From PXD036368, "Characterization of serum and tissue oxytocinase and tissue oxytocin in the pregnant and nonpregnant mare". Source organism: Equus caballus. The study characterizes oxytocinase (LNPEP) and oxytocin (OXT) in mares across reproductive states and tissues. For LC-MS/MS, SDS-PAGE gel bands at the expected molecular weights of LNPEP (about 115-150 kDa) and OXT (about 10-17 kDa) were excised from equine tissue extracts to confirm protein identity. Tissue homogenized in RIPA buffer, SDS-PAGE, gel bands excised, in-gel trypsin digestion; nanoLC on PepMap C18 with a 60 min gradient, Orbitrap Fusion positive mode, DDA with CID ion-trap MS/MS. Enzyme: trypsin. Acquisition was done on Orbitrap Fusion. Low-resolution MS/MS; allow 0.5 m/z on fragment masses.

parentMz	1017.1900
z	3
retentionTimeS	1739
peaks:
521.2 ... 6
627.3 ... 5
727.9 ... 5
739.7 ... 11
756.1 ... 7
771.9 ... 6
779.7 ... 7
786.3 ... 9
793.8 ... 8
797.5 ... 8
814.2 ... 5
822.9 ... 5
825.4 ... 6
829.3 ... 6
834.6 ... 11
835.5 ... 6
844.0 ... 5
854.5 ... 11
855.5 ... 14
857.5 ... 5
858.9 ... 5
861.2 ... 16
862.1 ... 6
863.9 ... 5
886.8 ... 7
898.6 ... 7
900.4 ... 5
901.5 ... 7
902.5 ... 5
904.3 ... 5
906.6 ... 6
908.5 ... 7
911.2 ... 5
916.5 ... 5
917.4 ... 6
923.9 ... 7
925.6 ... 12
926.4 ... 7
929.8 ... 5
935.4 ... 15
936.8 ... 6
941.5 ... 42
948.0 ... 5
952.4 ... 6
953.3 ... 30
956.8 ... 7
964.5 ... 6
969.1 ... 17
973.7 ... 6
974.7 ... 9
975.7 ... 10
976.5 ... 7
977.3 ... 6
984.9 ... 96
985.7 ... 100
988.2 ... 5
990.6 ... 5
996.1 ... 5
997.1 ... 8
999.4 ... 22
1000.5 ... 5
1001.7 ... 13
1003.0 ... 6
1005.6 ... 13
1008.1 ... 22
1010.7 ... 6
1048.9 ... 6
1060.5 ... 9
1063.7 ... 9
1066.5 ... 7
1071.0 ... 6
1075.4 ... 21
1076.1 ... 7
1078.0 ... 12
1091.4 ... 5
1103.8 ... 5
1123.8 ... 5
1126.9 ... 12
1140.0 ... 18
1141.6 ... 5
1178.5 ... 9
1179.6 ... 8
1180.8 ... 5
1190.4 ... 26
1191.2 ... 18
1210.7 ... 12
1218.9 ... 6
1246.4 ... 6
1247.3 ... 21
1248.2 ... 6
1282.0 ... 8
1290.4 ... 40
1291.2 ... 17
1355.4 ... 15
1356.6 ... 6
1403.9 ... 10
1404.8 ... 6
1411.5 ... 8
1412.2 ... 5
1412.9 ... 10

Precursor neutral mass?
3048.548 Da. Working: subtract the proton mass 1.00728 from the m/z, then multiply by 3.

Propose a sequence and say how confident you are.
EVLESLTEEAVKEDNSVHWTRPQKPK
ID confidence: 0.99

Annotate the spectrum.
854.5 -> y7; 739.7 -> y12^2; 925.6 -> y15^2; 1075.4 -> y18^2; 1190.4 -> y20^2; 793.8 -> y20^3; 1290.4 -> y22^2; 941.5 -> y24^3; 901.5 -> b8; 1005.6 -> b18^2; 1403.9 -> b24^2; 1001.7 -> y17-H2O^2; 1140.0 -> y19^2 or b20-H2O^2; 902.5 -> b8+i

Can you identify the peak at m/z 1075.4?
The m/z 1075.4 peak is y18^2, meaning the last 18 residues (EAVKEDNSVHWTRPQKPK), charge 2+.